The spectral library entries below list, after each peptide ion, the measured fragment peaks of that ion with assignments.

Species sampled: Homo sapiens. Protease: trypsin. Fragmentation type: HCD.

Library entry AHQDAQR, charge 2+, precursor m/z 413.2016
89.316 ... 95, 91.534 ... 95, 94.322 ... 122, 101.060 ... 118,
103.226 ... 119, 110.071 ... 552 "Imm-H", 110.797 ... 123, 114.529 ... 154,
140.049 ... 144, 149.083 ... 155, 149.350 ... 165, 161.315 ... 148,
166.062 ... 234, 174.844 ... 173, 175.118 ... 249 "y1", 181.109 ... 239 "a2",
192.077 ... 259, 209.103 ... 578 "b2", 296.655 ... 179, 304.447 ... 187,
374.214 ... 307 "y3", 489.240 ... 325 "y4", 617.303 ... 1000 "y5"
Match probability: 95%

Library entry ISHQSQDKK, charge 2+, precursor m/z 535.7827
103.235 ... 127, 110.072 ... 390 "Imm-H", 115.047 ... 113, 129.102 ... 465 "y1-H2O",
130.087 ... 179 "y1-NH3", 130.580 ... 129, 147.113 ... 393 "y1", 154.551 ... 169,
167.054 ... 167, 173.436 ... 354, 186.997 ... 148, 266.125 ... 186 "int(HQ)",
275.208 ... 616 "y2", 287.822 ... 188, 299.062 ... 666, 332.833 ... 197,
338.187 ... 218 "b3", 416.235 ... 227, 416.302 ... 331, 435.727 ... 1000 "y7(2+)",
466.242 ... 297 "b4", 479.243 ... 667 "y8(2+)", 484.238 ... 184, 527.286 ... 197,
596.244 ... 473, 605.334 ... 395 "y5", 683.278 ... 320, 716.355 ... 243 "y6-NH3",
733.388 ... 482 "y6", 796.362 ... 577 "b7", 870.445 ... 459 "y7", 957.480 ... 251 "y8",
1023.907 ... 200
Match probability: 99%

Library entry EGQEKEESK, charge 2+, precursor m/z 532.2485
108.208 ... 86, 108.222 ... 81, 109.545 ... 79, 109.598 ... 88,
110.071 ... 592, 115.651 ... 121, 129.102 ... 425 "y1-H2O", 141.977 ... 112,
147.113 ... 212 "y1", 156.077 ... 925, 169.061 ... 167 "b2-H2O", 194.910 ... 147,
234.145 ... 621 "y2", 275.126 ... 702, 293.136 ... 142, 297.119 ... 368 "b3-H2O",
315.131 ... 179 "b3", 360.204 ... 470, 394.177 ... 250, 430.202 ... 182,
467.735 ... 249 "y8(2+)", 474.223 ... 179 "y4-H2O", 492.228 ... 202 "y4", 497.262 ... 434,
514.730 ... 215, 523.246 ... 1000 "precursor-H2O(2+)", 549.244 ... 166, 567.249 ... 201,
620.328 ... 202 "y5", 634.326 ... 231, 683.299 ... 162 "b6-H2O", 701.311 ... 149 "b6",
704.312 ... 574, 749.365 ... 296 "y6", 771.383 ... 466, 812.344 ... 293 "b7-H2O",
842.395 ... 154, 880.440 ... 211, 908.455 ... 375
Match probability: 99%